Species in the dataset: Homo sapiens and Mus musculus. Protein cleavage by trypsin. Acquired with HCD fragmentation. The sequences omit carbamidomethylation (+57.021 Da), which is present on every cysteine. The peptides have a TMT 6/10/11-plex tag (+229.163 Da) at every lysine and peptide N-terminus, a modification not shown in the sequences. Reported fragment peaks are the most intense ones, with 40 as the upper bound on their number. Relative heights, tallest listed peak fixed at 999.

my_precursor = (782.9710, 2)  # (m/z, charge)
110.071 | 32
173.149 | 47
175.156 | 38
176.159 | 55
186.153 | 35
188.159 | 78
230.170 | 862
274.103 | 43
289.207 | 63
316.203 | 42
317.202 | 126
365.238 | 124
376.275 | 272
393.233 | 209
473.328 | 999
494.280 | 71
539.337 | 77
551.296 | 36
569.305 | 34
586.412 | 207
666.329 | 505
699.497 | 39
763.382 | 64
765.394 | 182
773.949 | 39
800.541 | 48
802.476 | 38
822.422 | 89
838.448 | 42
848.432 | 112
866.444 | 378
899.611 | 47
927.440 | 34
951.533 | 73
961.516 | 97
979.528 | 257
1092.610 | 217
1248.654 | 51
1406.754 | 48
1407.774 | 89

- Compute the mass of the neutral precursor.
  The calculation (m/z − 1.00728) × 2 returns 1563.927 Da.

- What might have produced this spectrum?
  YTGDVTILPK (high, 99%)

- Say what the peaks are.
  230.170 cleaved tag; 274.103 int TGD; 365.238 a1; 376.275 y1; 393.233 b1; 473.328 y2; 494.280 b2; 551.296 b3; 586.412 y3; 666.329 b4; 699.497 y4; 765.394 b5; 800.541 y5; 838.448 a6; 848.432 b6-H2O; 866.444 b6; 899.611 y6; 951.533 a7; 961.516 b7-H2O; 979.528 b7; 1092.610 b8